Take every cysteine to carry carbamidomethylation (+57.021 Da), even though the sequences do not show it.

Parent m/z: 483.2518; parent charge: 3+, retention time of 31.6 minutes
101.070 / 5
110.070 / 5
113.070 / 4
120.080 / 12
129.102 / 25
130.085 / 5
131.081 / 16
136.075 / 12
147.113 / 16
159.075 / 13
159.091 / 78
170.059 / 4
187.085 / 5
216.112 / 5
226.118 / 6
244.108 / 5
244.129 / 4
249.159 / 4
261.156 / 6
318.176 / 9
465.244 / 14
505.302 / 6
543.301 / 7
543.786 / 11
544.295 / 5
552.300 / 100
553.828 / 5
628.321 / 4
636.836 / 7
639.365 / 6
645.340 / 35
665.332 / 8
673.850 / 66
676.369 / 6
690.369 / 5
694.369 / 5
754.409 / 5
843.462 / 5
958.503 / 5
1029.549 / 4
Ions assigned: 552.300 [y10^2] | 159.091 [W immonium] | 673.850 [y12^2] | 645.340 [y11^2] | 129.102 [y1-H2O] | 131.081 [y2^2] | 147.113 [y1] | 465.244 [y4] | 159.075 [b2] | 120.080 [F immonium] | 543.786 [y10-NH3^2] | 318.176 [y3] | 665.332 [y12-NH3^2] | 261.156 [y2] | 130.085 [y1-NH3] | 101.070 [Q immonium] | 244.108 [internal GW] | 216.112 [internal GW-CO] | 244.129 [y2-NH3]
Shortlist:
1. TGWPRGVTQFGNK (99%)
Modified residues: none; Calculated mass: 1446.7368 Da; Explained intensity: 79%; Bonds covered: 7 of 12; Species: Homo sapiens; Order taken from the database: P4-Q9

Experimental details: The analysed material came from Homo sapiens. Fragment ions were generated by HCD.